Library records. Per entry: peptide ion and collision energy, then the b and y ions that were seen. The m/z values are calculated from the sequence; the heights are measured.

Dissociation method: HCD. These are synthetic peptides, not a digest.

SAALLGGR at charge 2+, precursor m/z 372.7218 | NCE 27
mz 159.076 intensity 63.0 (b2); mz 175.119 intensity 5.0 (y1); mz 201.627 intensity 2.0 (y4++); mz 230.114 intensity 56.0 (b3); mz 232.140 intensity 2.0 (y2); mz 258.169 intensity 3.0 (y5++); mz 289.162 intensity 57.0 (y3); mz 343.198 intensity 11.0 (b4);
mz 402.246 intensity 100.0 (y4); mz 515.330 intensity 53.0 (y5); mz 586.367 intensity 84.0 (y6); mz 657.404 intensity 3.0 (y7)

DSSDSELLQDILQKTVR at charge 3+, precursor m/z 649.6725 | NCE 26
mz 175.119 intensity 4.0 (y1); mz 203.066 intensity 27.0 (b2); mz 290.098 intensity 4.0 (b3); mz 372.740 intensity 3.0 (y6++); mz 375.235 intensity 3.0 (y3); mz 405.125 intensity 7.0 (b4); mz 429.282 intensity 3.0 (y7++); mz 486.795 intensity 6.0 (y8++);
mz 492.157 intensity 4.0 (b5); mz 503.330 intensity 2.0 (y4); mz 550.825 intensity 19.0 (y9++); mz 607.367 intensity 38.0 (y10++); mz 621.200 intensity 3.0 (b6); mz 631.389 intensity 4.0 (y5); mz 663.909 intensity 44.0 (y11++); mz 728.430 intensity 29.0 (y12++);
mz 734.284 intensity 1.0 (b7); mz 744.473 intensity 5.0 (y6); mz 771.946 intensity 56.0 (y13++); mz 829.460 intensity 60.0 (y14++); mz 857.557 intensity 2.0 (y7); mz 872.976 intensity 100.0 (y15++); mz 916.492 intensity 3.0 (y16++); mz 972.584 intensity 4.0 (y8);
mz 1100.642 intensity 4.0 (y9); mz 1213.726 intensity 2.0 (y10)

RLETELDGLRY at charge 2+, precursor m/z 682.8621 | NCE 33
mz 182.081 intensity 9.0 (y1); mz 270.192 intensity 2.0 (b2); mz 338.182 intensity 4.0 (y2); mz 399.235 intensity 10.0 (b3); mz 457.733 intensity 1.0 (b8++); mz 500.283 intensity 2.0 (b4); mz 508.288 intensity 100.0 (y4); mz 592.325 intensity 23.0 (b10++);
mz 623.315 intensity 2.0 (y5); mz 629.325 intensity 14.0 (b5); mz 736.399 intensity 8.0 (y6); mz 742.409 intensity 7.0 (b6); mz 857.436 intensity 85.0 (b7); mz 865.441 intensity 3.0 (y7); mz 914.458 intensity 14.0 (b8); mz 966.489 intensity 9.0 (y8);
mz 1027.542 intensity 8.0 (b9); mz 1095.532 intensity 5.0 (y9); mz 1208.616 intensity 8.0 (y10)

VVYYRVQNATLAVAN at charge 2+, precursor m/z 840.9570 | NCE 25
mz 133.061 intensity 14.0 (y1); mz 199.144 intensity 8.0 (b2); mz 204.098 intensity 29.0 (y2); mz 303.166 intensity 14.0 (y3); mz 362.207 intensity 2.0 (b3); mz 374.203 intensity 10.0 (y4); mz 487.287 intensity 4.0 (y5); mz 511.775 intensity 1.0 (b8++);
mz 547.293 intensity 8.0 (b9++); mz 588.335 intensity 3.0 (y6); mz 597.817 intensity 34.0 (b10++); mz 654.359 intensity 39.0 (b11++); mz 681.372 intensity 22.0 (b5); mz 689.878 intensity 100.0 (b12++); mz 739.412 intensity 13.0 (b13++); mz 774.930 intensity 4.0 (b14++);
mz 780.440 intensity 5.0 (b6); mz 908.499 intensity 9.0 (b7); mz 1022.542 intensity 5.0 (b8); mz 1093.579 intensity 11.0 (b9); mz 1194.627 intensity 15.0 (b10); mz 1307.711 intensity 17.0 (b11); mz 1319.707 intensity 1.0 (y12); mz 1378.748 intensity 29.0 (b12);
mz 1477.816 intensity 13.0 (b13); mz 1548.853 intensity 1.0 (b14)

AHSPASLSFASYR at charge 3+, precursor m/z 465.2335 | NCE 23
mz 175.119 intensity 3.0 (y1); mz 209.103 intensity 7.0 (b2); mz 248.629 intensity 2.0 (y4++); mz 276.132 intensity 2.0 (b6++); mz 296.135 intensity 8.0 (b3); mz 322.164 intensity 19.0 (y5++); mz 332.674 intensity 9.0 (b7++); mz 338.182 intensity 7.0 (y2);
mz 365.680 intensity 11.0 (y6++); mz 376.190 intensity 13.0 (b8++); mz 422.222 intensity 1.0 (y7++); mz 425.214 intensity 49.0 (y3); mz 449.725 intensity 1.0 (b9++); mz 464.225 intensity 7.0 (b5); mz 485.243 intensity 2.0 (b10++); mz 496.251 intensity 100.0 (y4);
mz 551.257 intensity 30.0 (b6); mz 643.320 intensity 55.0 (y5); mz 664.341 intensity 24.0 (b7); mz 730.352 intensity 59.0 (y6); mz 751.373 intensity 19.0 (b8); mz 843.436 intensity 2.0 (y7); mz 898.442 intensity 2.0 (b9)

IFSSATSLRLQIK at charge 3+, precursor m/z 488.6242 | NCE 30
mz 147.113 intensity 21.0 (y1); mz 260.197 intensity 10.0 (y2); mz 261.160 intensity 10.0 (b2); mz 501.340 intensity 2.0 (y4); mz 515.324 intensity 11.0 (y9++); mz 558.840 intensity 18.0 (y10++); mz 602.356 intensity 100.0 (y11++); mz 657.441 intensity 3.0 (y5);
mz 675.891 intensity 44.0 (y12++); mz 770.525 intensity 3.0 (y6); mz 857.557 intensity 9.0 (y7); mz 958.604 intensity 9.0 (y8); mz 1029.641 intensity 6.0 (y9); mz 1116.674 intensity 3.0 (y10); mz 1203.706 intensity 1.0 (y11)

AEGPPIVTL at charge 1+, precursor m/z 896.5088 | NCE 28
mz 258.108 intensity 6.0 (b3); mz 332.218 intensity 1.0 (y3); mz 355.161 intensity 11.0 (b4); mz 452.214 intensity 10.0 (b5); mz 542.355 intensity 10.0 (y5); mz 565.298 intensity 74.0 (b6); mz 639.408 intensity 77.0 (y6); mz 664.366 intensity 100.0 (b7);
mz 696.429 intensity 26.0 (y7); mz 765.414 intensity 24.0 (b8)

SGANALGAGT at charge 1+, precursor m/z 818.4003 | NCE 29
mz 177.087 intensity 5.0 (y2); mz 216.098 intensity 6.0 (b3); mz 305.146 intensity 7.0 (y4); mz 330.141 intensity 22.0 (b4); mz 401.178 intensity 100.0 (b5); mz 418.230 intensity 33.0 (y5); mz 489.267 intensity 13.0 (y6); mz 514.262 intensity 56.0 (b6);
mz 571.283 intensity 22.0 (b7); mz 642.321 intensity 34.0 (b8); mz 699.342 intensity 22.0 (b9)

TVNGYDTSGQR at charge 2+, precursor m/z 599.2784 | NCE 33
mz 175.119 intensity 6.0 (y1); mz 201.123 intensity 34.0 (b2); mz 303.178 intensity 1.0 (y2); mz 315.166 intensity 4.0 (b3); mz 360.199 intensity 6.0 (y3); mz 372.188 intensity 3.0 (b4); mz 447.231 intensity 11.0 (y4); mz 499.220 intensity 2.0 (y9++);
mz 548.279 intensity 32.0 (y5); mz 663.306 intensity 45.0 (y6); mz 826.369 intensity 17.0 (y7); mz 883.390 intensity 40.0 (y8); mz 997.433 intensity 100.0 (y9); mz 1096.502 intensity 1.0 (y10)

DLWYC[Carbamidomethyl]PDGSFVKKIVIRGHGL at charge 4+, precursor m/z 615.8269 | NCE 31
mz 132.102 intensity 8.0 (y1); mz 189.123 intensity 1.0 (y2); mz 229.118 intensity 13.0 (b2); mz 383.204 intensity 1.0 (y4); mz 415.198 intensity 14.0 (b3); mz 496.822 intensity 3.0 (y9++); mz 504.312 intensity 5.0 (y14+++); mz 539.305 intensity 3.0 (y5);
mz 542.654 intensity 1.0 (y15+++); mz 560.869 intensity 4.0 (y10++); mz 575.005 intensity 38.0 (y16+++); mz 628.349 intensity 56.0 (y17+++); mz 652.389 intensity 5.0 (y6); mz 682.703 intensity 9.0 (y18+++); mz 683.938 intensity 1.0 (y12++); mz 744.730 intensity 5.0 (y19+++);
mz 751.457 intensity 8.0 (y7); mz 755.964 intensity 12.0 (y14++); mz 813.478 intensity 9.0 (y15++); mz 862.004 intensity 100.0 (y16++); mz 864.541 intensity 7.0 (y8); mz 942.020 intensity 19.0 (y17++); mz 992.636 intensity 3.0 (y9); mz 1023.551 intensity 4.0 (y18++);
mz 1120.731 intensity 1.0 (y10)

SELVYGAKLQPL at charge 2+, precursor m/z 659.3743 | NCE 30
mz 132.102 intensity 4.0 (y1); mz 217.082 intensity 71.0 (b2); mz 229.155 intensity 100.0 (y2); mz 330.166 intensity 90.0 (b3); mz 357.213 intensity 3.0 (y3); mz 429.234 intensity 19.0 (b4); mz 445.261 intensity 2.0 (y8++); mz 470.297 intensity 2.0 (y4);
mz 481.271 intensity 4.0 (b9++); mz 592.298 intensity 2.0 (b5); mz 598.392 intensity 5.0 (y5); mz 669.429 intensity 5.0 (y6); mz 720.356 intensity 3.0 (b7); mz 726.451 intensity 22.0 (y7); mz 889.514 intensity 46.0 (y8); mz 961.535 intensity 8.0 (b9);
mz 988.583 intensity 9.0 (y9); mz 1089.594 intensity 23.0 (b10); mz 1101.667 intensity 3.0 (y10)

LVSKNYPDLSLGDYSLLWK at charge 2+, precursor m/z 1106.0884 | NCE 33
mz 147.113 intensity 15.1 (y1); mz 213.160 intensity 26.0 (b2); mz 300.192 intensity 4.1 (b3); mz 333.192 intensity 71.2 (y2); mz 428.287 intensity 15.1 (b4); mz 446.276 intensity 27.4 (y3); mz 542.330 intensity 50.7 (b5); mz 559.360 intensity 13.7 (y4);
mz 646.392 intensity 17.8 (y5); mz 705.393 intensity 64.4 (b6); mz 809.456 intensity 34.3 (y6); mz 835.427 intensity 11.0 (y14++); mz 917.473 intensity 11.0 (b8); mz 924.483 intensity 5.5 (y7); mz 956.496 intensity 19.2 (y16++); mz 981.504 intensity 39.7 (y8);
mz 1000.012 intensity 26.0 (y17++); mz 1030.557 intensity 11.0 (b9); mz 1094.588 intensity 19.2 (y9); mz 1181.620 intensity 30.1 (y10); mz 1230.673 intensity 5.5 (b11); mz 1294.704 intensity 27.4 (y11); mz 1402.721 intensity 5.5 (b13); mz 1409.731 intensity 12.3 (y12);
mz 1506.784 intensity 100.0 (y13); mz 1669.847 intensity 16.4 (y14); mz 1783.890 intensity 4.1 (y15)

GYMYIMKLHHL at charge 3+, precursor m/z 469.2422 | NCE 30
mz 132.102 intensity 21.0 (y1); mz 136.078 intensity 100.0 (Imm-Y); mz 221.092 intensity 19.0 (b2); mz 269.161 intensity 31.0 (y2); mz 324.203 intensity 2.0 (y5++); mz 389.723 intensity 11.0 (y6++); mz 406.220 intensity 16.0 (y3); mz 446.265 intensity 21.0 (y7++);
mz 519.304 intensity 11.0 (y4); mz 527.797 intensity 38.0 (y8++); mz 593.317 intensity 59.0 (y9++); mz 647.399 intensity 13.0 (y5); mz 778.439 intensity 40.0 (y6); mz 891.523 intensity 24.0 (y7); mz 1054.587 intensity 8.0 (y8)